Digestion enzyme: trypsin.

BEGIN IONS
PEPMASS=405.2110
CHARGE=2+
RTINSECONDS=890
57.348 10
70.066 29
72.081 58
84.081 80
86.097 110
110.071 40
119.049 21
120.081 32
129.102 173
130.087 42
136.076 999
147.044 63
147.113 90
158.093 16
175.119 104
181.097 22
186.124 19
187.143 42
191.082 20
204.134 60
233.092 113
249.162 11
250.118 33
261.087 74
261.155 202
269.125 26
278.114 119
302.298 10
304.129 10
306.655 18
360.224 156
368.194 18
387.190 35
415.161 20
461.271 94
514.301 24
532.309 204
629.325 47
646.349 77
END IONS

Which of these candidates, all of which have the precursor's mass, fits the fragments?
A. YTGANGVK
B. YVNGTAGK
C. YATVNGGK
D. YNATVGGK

Candidate D. Counting the matched b and y ions gives 2 for A, 3 for B, 4 for C and 8 for D.

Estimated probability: 99%
Assignments: 72.081 immonium V, 84.081 immonium K-NH3, 129.102 y1-H2O+, 130.087 y1-NH3+, 136.076 immonium Y, 147.113 y1+, 186.124 y2-H2O+, 204.134 y2+, 250.118 a2+, 261.087 b2-NH3+, 261.155 y3+, 278.114 b2+, 360.224 y4+, 461.271 y5+, 514.301 y6-H2O+, 532.309 y6+, 629.325 y7-NH3+, 646.349 y7+